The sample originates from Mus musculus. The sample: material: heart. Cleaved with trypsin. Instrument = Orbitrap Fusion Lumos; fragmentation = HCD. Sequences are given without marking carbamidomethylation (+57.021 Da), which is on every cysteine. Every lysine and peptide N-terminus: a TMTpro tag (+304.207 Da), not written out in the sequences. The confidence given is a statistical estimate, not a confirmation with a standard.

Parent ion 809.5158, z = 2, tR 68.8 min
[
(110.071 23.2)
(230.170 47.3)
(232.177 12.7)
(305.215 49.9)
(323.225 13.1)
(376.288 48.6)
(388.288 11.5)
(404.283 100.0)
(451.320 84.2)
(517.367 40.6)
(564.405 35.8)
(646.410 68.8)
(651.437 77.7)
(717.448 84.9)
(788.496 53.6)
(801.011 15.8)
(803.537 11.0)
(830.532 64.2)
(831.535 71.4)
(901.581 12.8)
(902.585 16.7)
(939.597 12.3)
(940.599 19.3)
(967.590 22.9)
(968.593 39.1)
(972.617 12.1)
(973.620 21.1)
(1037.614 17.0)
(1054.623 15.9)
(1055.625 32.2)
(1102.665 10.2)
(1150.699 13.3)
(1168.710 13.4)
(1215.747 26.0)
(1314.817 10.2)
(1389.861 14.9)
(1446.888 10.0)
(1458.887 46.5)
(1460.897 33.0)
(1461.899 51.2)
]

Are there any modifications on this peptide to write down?
Negative.

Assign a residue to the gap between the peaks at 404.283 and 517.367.
With a residue mass of 113.084, leucine or isoleucine (L/I) matches the gap of 113.084.

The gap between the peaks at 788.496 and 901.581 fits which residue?
Taking the difference yields 113.085, in agreement with leucine or isoleucine (L/I), residue mass 113.084.

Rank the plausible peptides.
VLEALHSIK
Confidence in the match: 0.99

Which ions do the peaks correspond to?
404.283 -> b1, 717.448 -> b4, 451.320 -> y1, 651.437 -> y3, 646.410 -> b3, 830.532 -> b5, 788.496 -> y4, 305.215 -> tag ion, 376.288 -> a1, 517.367 -> b2, 564.405 -> y2, 110.071 -> immonium H, 967.590 -> b6, 1054.623 -> b7, 901.581 -> y5, 939.597 -> a6, 972.617 -> y6

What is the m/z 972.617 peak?
Peak m/z 972.617 -> y6: the last 6 residues (ALHSIK), charge 1+.

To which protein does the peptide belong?
Carbonic anhydrase 2 (Ca2, P00920), residues 159 to 167.

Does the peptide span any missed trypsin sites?
Missed cleavages: none.

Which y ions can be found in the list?
y1, y2, y3, y4, y5 and y6.